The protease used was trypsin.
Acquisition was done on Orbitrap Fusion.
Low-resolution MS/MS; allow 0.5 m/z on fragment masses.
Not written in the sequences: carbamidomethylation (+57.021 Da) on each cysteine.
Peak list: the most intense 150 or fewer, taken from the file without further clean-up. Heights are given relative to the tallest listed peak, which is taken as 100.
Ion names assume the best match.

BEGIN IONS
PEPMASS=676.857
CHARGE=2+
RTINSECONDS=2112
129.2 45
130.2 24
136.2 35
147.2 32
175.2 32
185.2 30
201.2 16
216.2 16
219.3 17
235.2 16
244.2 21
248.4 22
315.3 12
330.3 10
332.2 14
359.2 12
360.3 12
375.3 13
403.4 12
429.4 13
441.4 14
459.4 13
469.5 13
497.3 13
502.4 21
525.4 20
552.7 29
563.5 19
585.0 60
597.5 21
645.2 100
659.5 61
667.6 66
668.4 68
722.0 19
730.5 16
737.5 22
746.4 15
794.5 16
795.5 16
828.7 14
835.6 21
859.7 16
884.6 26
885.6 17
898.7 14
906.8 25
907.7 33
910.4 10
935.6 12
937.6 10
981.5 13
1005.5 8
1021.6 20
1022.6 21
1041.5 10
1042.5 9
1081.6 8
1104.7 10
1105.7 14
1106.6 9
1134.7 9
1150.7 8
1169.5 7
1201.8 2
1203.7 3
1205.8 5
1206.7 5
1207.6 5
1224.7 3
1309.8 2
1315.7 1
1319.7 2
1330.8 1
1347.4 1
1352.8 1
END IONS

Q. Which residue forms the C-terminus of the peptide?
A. Residue: lysine (K).

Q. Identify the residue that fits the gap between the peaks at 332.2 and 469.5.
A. The peaks are 137.3 apart, matching histidine (H) with residue mass 137.1.

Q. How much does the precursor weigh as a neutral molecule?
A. With 1.00728 as the proton mass, (m/z − 1.00728) × 2 = 1351.699 Da.

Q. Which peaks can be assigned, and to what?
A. 129.2 = y1-18, 136.2 = Y immonium, 147.2 = y1, 185.2 = b2, 248.4 = y2, 332.2 = b3, 441.4 = a4, 469.5 = b4, 525.4 = y4, 585.0 = y9^2, 667.6 = parent-18^2, 737.5 = y6, 884.6 = y7, 885.6 = y7 isotope, 1021.6 = y8, 1105.7 = b9, 1106.6 = b9 isotope, 1150.7 = y9-18, 1206.7 = b10, 1207.6 = b10 isotope

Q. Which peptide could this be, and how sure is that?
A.
1. AIM[+15.9949]HFLVNYTK (confident)

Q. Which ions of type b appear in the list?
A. b2, b3, b4, b9 and b10.

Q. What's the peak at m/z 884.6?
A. m/z 884.6 is labelled y7, which refers to the last 7 residues (FLVNYTK), charge 1+.

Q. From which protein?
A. Dynamin-related protein 3B (DRP3B, Q8LFT2), residues 679 to 689 (shared; other genes: 4).

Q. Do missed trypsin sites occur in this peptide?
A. It has none.